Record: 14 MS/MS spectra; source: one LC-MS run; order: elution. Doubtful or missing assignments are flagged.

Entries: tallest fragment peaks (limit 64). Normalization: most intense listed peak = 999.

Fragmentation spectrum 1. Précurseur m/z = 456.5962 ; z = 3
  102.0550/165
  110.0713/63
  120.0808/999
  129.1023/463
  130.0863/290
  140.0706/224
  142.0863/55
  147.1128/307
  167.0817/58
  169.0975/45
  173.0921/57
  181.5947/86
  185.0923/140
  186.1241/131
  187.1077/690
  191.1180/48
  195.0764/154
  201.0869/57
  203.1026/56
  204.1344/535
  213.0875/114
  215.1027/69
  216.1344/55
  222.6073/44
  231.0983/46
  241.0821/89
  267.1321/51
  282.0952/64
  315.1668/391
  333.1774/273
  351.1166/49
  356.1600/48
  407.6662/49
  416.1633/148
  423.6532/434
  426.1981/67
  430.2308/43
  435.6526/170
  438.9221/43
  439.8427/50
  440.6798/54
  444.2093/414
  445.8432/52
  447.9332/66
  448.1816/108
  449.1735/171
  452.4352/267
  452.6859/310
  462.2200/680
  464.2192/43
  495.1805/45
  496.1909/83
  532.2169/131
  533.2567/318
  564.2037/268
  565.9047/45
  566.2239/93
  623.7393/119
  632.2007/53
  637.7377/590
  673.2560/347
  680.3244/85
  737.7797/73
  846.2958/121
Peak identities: no ion series assigned
Suggested sequence: unidentified

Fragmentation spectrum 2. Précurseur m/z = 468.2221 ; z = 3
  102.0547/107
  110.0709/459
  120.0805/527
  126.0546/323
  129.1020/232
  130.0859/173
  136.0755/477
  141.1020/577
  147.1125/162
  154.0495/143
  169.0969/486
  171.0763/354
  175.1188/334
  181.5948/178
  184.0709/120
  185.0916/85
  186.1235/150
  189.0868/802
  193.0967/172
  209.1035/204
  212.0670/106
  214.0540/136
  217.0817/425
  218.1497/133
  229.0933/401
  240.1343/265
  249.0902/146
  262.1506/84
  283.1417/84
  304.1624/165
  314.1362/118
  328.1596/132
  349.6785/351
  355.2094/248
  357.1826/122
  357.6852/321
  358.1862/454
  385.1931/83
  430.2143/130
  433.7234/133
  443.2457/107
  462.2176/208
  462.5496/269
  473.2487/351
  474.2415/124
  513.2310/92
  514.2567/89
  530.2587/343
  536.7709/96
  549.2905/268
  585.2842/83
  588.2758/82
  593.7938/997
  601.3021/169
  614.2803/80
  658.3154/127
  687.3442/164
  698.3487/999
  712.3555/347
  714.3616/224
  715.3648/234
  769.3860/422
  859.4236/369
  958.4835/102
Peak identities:
147.1125 y1 +K
218.1497 y2 +A
355.2094 y3 +H
549.2905 y5 +GH
712.3555 y6 +Y
859.4236 y7 +F
430.2143 y7^2+
958.4835 y8 +V
536.7709 y9^2+ +N
593.7938 y10^2+ +N
658.3154 y11^2+ +E
217.0817 b2 +SE
129.1020 y1-H2O
130.0859 y1-NH3
585.2842 y10-NH3^2+
189.0868 a2
462.2176 precursor-H2O^3+
462.5496 precursor-NH3^3+
328.1596 internal-NNV
102.0547 Imm-E
110.0709 Imm-H
120.0805 Imm-F
136.0755 Imm-Y
Suggested sequence: SENNVFYGHHAK, 99%

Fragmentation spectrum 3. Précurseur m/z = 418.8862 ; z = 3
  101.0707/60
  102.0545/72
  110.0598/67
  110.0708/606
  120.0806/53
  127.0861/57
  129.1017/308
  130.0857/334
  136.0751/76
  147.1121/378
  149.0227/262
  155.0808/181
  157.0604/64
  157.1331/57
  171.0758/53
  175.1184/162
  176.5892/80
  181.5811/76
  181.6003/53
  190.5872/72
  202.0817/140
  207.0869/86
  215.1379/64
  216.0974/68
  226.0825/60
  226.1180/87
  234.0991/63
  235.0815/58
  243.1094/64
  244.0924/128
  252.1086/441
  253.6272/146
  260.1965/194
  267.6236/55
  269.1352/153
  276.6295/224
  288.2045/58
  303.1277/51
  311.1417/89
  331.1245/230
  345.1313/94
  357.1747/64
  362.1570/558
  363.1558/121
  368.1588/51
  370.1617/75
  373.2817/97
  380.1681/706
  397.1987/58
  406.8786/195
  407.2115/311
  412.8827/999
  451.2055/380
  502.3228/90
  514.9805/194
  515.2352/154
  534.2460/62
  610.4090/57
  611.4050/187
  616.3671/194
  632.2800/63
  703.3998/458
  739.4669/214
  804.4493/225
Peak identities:
147.1121 y1 +K
260.1965 y2 +I
373.2817 y3 +I
502.3228 y4 +E
616.3671 y5 +N
703.3998 y6 +S
804.4493 y7 +T
252.1086 b2 +HN
380.1681 b3 +Q
190.5872 b3^2+
451.2055 b4 +A
276.6295 b5^2+ +T
129.1017 y1-H2O
130.0857 y1-NH3
234.0991 b2-H2O
235.0815 b2-NH3
362.1570 b3-H2O
181.5811 b3-H2O^2+
534.2460 b5-H2O
267.6236 b5-H2O^2+
311.1417 b6-H2O^2+
368.1588 b7-H2O^2+
412.8827 precursor-H2O^3+
202.0817 internal-SN
216.0974 internal-NE-CO
226.0825 internal-NE-H2O
243.1094 internal-NQ
244.0924 internal-NE
303.1277 internal-TSN
331.1245 internal-SNE
357.1747 internal-NEI
101.0707 Imm-Q
102.0545 Imm-E
110.0708 Imm-H
Suggested sequence: HNQATSNEIIK, 99%

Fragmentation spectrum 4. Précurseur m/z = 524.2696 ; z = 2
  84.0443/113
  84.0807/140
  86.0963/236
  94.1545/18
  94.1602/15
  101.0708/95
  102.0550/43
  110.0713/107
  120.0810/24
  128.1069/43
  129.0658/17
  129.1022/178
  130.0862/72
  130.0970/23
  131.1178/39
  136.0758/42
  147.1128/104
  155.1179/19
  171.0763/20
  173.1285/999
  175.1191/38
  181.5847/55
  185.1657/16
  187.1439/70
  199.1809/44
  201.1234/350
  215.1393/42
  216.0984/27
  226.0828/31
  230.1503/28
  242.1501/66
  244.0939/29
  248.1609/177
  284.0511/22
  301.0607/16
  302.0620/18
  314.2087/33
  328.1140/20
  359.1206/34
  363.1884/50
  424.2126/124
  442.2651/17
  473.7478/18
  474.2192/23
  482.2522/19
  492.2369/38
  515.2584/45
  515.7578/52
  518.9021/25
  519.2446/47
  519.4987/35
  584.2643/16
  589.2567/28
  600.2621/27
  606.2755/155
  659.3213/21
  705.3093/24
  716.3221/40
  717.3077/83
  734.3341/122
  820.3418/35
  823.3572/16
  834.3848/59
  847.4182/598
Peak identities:
147.1128 y1 +K
248.1609 y2 +T
363.1884 y3 +D
606.2755 y5 +NE
734.3341 y6 +Q
847.4182 y7 +L
424.2126 y7^2+
473.7478 y8^2+ +V
201.1234 b2 +TV
314.2087 b3 +L
442.2651 b4 +Q
129.1022 y1-H2O
130.0862 y1-NH3
230.1503 y2-H2O
474.2192 y4-H2O
716.3221 y6-H2O
717.3077 y6-NH3
173.1285 a2
515.7578 precursor-NH3^2+
216.0984 internal-NE-CO
226.0828 internal-NE-H2O
242.1501 internal-LQ
244.0939 internal-NE
359.1206 internal-NED
84.0443 Imm-E-H2O
84.0807 Imm-K-NH3
86.0963 Imm-L/I
101.0708 Imm-Q
102.0550 Imm-E
Suggested sequence: TVLQNEDTK, 99%

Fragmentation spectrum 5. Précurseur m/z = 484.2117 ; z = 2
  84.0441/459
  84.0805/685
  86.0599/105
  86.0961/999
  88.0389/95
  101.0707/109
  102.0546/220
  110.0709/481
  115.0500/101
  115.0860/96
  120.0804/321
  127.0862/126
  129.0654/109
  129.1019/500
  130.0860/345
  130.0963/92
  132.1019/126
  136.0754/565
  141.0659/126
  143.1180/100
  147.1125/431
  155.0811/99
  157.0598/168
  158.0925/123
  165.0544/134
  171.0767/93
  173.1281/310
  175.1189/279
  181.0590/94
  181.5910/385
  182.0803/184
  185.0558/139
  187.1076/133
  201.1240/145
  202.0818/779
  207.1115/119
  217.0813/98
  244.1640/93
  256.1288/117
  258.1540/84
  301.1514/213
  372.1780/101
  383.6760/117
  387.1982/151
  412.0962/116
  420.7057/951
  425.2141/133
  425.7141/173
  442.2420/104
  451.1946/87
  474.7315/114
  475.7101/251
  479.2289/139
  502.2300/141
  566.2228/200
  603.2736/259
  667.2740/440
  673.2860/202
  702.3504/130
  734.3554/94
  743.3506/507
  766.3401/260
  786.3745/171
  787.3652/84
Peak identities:
175.1189 y1 +R
451.1946 y3 +EM[+15.9949]
566.2228 y4 +D
667.2740 y5 +T
766.3401 y6 +V
383.6760 y6^2+
202.0818 b2 +SN
301.1514 b3 +V
158.0925 y1-NH3
258.1540 y2-CH4SO
387.1982 y3-CH4SO
603.2736 y5-CH4SO
185.0558 b2-NH3
84.0441 Imm-E-H2O
88.0389 Imm-D
102.0546 Imm-E
Suggested sequence: SNVTDEM[+15.9949]R, 99%

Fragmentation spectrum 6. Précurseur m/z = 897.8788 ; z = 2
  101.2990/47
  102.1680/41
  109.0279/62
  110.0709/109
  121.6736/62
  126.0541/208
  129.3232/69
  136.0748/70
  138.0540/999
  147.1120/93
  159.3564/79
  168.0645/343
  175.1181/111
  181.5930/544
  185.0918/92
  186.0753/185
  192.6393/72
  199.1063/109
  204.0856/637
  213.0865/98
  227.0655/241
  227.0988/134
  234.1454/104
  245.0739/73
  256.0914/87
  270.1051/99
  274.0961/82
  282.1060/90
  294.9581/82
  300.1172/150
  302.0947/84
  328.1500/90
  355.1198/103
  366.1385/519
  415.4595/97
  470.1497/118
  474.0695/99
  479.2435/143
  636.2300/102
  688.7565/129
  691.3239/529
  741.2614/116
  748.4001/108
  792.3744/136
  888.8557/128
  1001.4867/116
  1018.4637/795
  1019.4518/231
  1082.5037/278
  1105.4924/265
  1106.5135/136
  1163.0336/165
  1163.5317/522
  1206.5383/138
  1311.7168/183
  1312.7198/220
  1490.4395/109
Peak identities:
147.1120 y1 +K
234.1454 y2 +S
479.2435 y5 +SSA
691.3239 y7 +PD
792.3744 y8 +T
1018.4637 y10 +PE
1105.4924 y11 +S
1206.5383 y12 +T
245.0739 b2 +ED
302.0947 b3 +G
227.0655 b2-H2O
355.1198 b4-H2O
470.1497 b5-H2O
888.8557 precursor-H2O^2+
282.1060 internal-PDS-H2O
300.1172 internal-PDS
328.1500 internal-PET
Suggested sequence: EDGADTTSPETPDSSASK, 99%

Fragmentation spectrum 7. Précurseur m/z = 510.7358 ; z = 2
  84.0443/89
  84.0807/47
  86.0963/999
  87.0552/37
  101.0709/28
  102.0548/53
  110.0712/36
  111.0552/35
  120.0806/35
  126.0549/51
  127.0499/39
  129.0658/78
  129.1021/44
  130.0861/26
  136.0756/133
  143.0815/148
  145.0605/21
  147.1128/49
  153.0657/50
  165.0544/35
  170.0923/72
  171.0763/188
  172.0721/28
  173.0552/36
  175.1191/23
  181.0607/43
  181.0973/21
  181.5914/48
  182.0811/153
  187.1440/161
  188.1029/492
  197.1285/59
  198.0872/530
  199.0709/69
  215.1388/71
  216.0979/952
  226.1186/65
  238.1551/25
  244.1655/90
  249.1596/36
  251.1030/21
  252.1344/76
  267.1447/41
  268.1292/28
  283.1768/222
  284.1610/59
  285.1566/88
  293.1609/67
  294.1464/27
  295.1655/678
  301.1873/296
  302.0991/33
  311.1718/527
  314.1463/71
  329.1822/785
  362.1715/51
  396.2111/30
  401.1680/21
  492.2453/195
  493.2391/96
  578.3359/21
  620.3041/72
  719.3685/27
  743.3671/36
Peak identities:
147.1128 y1 +K
244.1655 y2 +P
620.3041 y5 +FND
719.3685 y6 +V
173.0552 b2 +GD
302.0991 b3 +E
401.1680 b4 +V
129.1021 y1-H2O
130.0861 y1-NH3
145.0605 a2
84.0443 Imm-E-H2O
84.0807 Imm-K-NH3
87.0552 Imm-N
102.0548 Imm-E
120.0806 Imm-F
Suggested sequence: GDEVFNDPK, 55%

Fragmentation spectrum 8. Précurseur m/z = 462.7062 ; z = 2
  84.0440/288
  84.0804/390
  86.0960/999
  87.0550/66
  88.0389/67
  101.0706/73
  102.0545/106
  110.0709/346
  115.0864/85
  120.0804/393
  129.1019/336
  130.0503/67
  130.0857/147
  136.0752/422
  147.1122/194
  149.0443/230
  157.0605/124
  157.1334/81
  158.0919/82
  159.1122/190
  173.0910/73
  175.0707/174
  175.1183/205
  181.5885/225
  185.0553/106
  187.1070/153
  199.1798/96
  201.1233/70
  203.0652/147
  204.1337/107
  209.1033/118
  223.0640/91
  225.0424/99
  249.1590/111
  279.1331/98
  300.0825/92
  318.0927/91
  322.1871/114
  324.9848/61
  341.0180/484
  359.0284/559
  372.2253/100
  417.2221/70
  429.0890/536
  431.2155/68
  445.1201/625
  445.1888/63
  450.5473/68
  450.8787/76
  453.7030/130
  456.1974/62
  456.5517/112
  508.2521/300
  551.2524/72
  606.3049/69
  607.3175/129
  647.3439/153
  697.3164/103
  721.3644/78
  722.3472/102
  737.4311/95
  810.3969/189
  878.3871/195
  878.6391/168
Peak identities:
175.1183 y1 +R
322.1871 y2 +F
508.2521 y4 +GE
607.3175 y5 +V
722.3472 y6 +D
203.0652 b2 +DS
318.0927 b3 +D
158.0919 y1-NH3
185.0553 b2-H2O
300.0825 b3-H2O
88.0389 a1
175.0707 a2
453.7030 precursor-H2O^2+
84.0440 Imm-E-H2O
102.0545 Imm-E
120.0804 Imm-F
Suggested sequence: DSDVGEFR, 80%

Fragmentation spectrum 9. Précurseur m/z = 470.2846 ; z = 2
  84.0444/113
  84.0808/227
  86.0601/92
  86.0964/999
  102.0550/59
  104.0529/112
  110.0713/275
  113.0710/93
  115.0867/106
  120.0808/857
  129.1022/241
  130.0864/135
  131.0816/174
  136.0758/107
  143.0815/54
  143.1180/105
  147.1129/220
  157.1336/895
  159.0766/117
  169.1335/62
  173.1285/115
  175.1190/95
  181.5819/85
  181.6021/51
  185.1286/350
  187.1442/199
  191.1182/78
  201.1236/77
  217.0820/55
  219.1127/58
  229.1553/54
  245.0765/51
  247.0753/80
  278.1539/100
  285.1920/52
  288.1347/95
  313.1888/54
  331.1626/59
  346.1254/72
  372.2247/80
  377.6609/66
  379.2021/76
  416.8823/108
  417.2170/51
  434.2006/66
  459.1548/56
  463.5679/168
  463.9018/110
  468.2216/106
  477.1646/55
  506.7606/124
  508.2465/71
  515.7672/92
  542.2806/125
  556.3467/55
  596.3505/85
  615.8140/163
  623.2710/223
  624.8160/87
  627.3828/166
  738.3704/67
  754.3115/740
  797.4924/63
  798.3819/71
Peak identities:
147.1129 y1 +K
372.2247 y4 +GPA
556.3467 y6 +AI
627.3828 y7 +A
797.4924 y9 +GI
143.0815 b2 +AA
313.1888 b4 +GI
129.1022 y1-H2O
130.0864 y1-NH3
201.1236 y2-NH3
115.0867 a2
285.1920 a4
84.0808 Imm-K-NH3
86.0964 Imm-L/I
Suggested sequence: AAGIAAIGPAK, 80%

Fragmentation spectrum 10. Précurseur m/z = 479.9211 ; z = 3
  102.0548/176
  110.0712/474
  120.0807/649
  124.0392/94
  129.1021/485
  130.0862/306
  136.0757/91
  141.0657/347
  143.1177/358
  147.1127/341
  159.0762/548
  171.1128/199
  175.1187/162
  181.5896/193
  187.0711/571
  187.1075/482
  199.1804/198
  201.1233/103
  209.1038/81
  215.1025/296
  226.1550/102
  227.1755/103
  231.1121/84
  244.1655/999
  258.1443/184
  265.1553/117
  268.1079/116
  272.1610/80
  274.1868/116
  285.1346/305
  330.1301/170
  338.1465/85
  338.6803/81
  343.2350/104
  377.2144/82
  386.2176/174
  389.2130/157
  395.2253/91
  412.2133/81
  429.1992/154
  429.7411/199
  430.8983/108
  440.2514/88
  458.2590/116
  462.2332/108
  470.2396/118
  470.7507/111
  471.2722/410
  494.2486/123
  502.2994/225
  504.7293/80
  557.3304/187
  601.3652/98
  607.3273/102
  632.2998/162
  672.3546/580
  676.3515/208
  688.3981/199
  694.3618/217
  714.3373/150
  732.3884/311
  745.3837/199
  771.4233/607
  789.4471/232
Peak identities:
147.1127 y1 +K
430.8983 y12^3+
285.1346 b2 +FH
504.7293 b9^2+
129.1021 y1-H2O
130.0862 y1-NH3
102.0548 Imm-E
110.0712 Imm-H
120.0807 Imm-F
Suggested sequence: FHESGLEAHVALK, 35%

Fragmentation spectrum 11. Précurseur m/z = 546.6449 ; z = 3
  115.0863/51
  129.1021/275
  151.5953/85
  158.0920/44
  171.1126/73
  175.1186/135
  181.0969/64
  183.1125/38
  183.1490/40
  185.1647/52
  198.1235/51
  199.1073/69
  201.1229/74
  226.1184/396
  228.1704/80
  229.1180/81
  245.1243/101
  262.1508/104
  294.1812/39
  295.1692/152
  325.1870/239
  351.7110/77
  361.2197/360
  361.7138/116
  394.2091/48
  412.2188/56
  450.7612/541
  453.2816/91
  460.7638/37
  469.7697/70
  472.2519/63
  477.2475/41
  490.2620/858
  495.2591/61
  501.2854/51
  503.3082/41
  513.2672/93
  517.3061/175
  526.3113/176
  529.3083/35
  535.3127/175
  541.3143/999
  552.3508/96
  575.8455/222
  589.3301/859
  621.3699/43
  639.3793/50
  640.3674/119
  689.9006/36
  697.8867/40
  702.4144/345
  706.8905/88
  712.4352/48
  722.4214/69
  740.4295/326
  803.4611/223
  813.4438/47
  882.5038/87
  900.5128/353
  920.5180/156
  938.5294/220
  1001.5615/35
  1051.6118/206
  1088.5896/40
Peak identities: no ion series assigned
Suggested sequence: no peptide assigned

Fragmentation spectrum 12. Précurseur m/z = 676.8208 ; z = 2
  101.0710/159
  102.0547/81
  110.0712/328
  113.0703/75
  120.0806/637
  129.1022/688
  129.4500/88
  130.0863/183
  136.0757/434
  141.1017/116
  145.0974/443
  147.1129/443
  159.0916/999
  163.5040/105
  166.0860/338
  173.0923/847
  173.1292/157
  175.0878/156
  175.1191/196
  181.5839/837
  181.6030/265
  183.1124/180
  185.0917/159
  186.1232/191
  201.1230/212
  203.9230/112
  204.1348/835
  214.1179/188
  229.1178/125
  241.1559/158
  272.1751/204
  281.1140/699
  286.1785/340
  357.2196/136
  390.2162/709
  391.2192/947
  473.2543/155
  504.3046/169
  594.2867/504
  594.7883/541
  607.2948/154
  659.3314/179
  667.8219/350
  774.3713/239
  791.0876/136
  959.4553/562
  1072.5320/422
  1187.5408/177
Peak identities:
166.0860 y1 +F
281.1140 y2 +D
357.2196 b3 +KLD
659.3314 b6 +TNS
774.3713 b7 +D
959.4553 b9 +GQ
1072.5320 b10 +L
1187.5408 b11 +D
594.2867 b11^2+
667.8219 precursor-H2O^2+
101.0710 Imm-Q
120.0806 Imm-F
594.7883 b11^2+ iso1
Suggested sequence: KLDTNSDGQLDF, 99%

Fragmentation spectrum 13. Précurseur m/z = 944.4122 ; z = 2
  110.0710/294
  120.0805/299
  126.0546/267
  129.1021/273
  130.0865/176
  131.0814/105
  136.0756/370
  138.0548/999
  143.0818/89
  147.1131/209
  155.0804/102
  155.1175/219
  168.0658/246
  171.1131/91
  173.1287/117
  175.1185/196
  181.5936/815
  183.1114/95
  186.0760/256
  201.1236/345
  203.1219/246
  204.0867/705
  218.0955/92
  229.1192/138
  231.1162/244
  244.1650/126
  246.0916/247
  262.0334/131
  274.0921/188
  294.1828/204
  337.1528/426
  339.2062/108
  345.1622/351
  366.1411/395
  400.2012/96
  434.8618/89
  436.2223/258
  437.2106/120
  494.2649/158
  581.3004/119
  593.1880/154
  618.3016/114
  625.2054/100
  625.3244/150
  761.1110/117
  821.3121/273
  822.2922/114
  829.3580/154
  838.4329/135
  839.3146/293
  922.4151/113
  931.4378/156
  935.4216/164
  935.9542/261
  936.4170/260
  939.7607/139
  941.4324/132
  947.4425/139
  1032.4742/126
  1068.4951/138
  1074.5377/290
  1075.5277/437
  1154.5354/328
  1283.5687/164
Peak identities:
147.1131 y1 +K
294.1828 y2 +F
494.2649 y4 +AE
581.3004 y5 +S
838.4329 y8 +GSL
1154.5354 y11 +SNN[+0.9840]
1283.5687 y12 +E
829.3580 y15^2+ +NME
231.1162 b2 +VM
345.1622 b3 +N
821.3121 b7
129.1021 y1-H2O
130.0865 y1-NH3
936.4170 y9-NH3
203.1219 a2
935.4216 precursor-H2O^2+
120.0805 Imm-F
Suggested sequence: VMNMEESNN[+0.9840]GSLSAEFK, 90%; or VMNMEESN[+0.9840]NGSLSAEFK, 10%

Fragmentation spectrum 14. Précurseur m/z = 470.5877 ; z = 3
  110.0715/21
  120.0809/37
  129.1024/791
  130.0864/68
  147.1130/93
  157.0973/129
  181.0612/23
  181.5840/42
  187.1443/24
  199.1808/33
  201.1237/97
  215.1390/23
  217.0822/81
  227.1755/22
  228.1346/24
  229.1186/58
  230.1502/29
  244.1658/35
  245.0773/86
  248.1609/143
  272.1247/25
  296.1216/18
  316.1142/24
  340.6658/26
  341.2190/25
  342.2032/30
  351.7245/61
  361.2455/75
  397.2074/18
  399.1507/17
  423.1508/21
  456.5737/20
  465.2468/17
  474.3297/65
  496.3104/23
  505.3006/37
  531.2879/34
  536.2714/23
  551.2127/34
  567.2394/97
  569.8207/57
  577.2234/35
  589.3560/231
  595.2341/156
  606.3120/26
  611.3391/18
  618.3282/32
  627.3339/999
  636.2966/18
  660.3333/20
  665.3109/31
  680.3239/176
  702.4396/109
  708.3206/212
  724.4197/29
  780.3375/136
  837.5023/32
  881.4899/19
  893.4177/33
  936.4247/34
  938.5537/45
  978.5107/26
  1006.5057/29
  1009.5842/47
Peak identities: no ion series assigned
Suggested sequence: no confident match

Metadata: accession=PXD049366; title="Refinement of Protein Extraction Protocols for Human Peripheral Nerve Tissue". Material from Homo sapiens was analysed. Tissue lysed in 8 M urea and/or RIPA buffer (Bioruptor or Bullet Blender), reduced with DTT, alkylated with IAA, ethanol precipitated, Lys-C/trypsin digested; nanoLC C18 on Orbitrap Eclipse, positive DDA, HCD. Experimental condition: material: sural nerve tissue, fresh frozen; extract: RIPA buffer then 8 M urea, Bullet Blender; dose: 10000 µg tissue. Proteolysis: trypsin. Fragmentation by HCD; spectra measured on Orbitrap Eclipse.